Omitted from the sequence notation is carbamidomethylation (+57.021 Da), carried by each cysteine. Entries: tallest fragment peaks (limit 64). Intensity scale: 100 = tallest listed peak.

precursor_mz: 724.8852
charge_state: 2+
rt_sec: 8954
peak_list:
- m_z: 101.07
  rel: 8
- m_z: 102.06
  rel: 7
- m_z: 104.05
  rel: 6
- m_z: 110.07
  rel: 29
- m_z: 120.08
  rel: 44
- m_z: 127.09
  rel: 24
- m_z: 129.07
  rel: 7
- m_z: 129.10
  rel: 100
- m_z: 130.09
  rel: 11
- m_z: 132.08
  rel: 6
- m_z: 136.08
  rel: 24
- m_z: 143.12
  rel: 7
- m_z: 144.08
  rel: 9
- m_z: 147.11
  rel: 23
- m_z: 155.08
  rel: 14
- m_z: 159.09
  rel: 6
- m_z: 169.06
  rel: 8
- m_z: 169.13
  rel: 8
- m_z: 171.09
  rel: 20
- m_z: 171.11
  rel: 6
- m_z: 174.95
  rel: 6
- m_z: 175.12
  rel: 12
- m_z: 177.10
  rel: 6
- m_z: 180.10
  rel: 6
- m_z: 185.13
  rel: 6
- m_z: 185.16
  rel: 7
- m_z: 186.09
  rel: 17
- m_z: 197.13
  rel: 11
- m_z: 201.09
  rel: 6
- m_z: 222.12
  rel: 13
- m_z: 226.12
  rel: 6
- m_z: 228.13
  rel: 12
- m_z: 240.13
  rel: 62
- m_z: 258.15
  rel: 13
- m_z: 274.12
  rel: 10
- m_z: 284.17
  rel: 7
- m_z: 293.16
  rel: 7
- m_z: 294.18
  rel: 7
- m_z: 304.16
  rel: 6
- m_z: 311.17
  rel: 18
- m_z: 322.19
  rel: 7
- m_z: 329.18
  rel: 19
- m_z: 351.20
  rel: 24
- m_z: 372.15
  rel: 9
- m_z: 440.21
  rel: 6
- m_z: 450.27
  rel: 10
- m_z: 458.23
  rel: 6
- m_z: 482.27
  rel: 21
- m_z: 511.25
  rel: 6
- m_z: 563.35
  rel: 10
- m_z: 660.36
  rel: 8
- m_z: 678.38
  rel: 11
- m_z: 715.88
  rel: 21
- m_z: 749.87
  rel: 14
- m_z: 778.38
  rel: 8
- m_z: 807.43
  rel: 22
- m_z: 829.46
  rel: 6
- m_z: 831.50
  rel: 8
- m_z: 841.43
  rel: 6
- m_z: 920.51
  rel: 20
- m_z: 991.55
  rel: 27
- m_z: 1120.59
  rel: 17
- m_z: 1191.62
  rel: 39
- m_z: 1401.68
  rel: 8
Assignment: EKAEALEDLVGFK
Est. probability: 0.99
Mods: none
Precursor error: -0.0 ppm
Bonds covered: 12 of 12
Taxon: Homo sapiens
Observed mass: 1447.756 Da
Residues whose order the peaks leave open: none
Explained peaks: 102.06 [a1], 120.08 [imm(F)], 129.10 [y1-H2O], 130.09 [y1-NH3], 147.11 [y1], 185.13 [internal-AL], 201.09 [internal-AE], 240.13 [b2-H2O], 258.15 [b2], 294.18 [y2], 311.17 [b3-H2O], 329.18 [b3], 351.20 [y3], 440.21 [b4-H2O], 450.27 [y4], 458.23 [b4], 511.25 [b5-H2O], 563.35 [y5], 660.36 [y12++], 678.38 [y6], 715.88 [precursor-H2O++], 807.43 [y7], 920.51 [y8], 991.55 [y9], 1120.59 [y10], 1191.62 [y11]

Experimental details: Sample organism: Homo sapiens. Experimental condition: strain: LoVo. Proteolysis was carried out with trypsin. How were the ions fragmented? By HCD.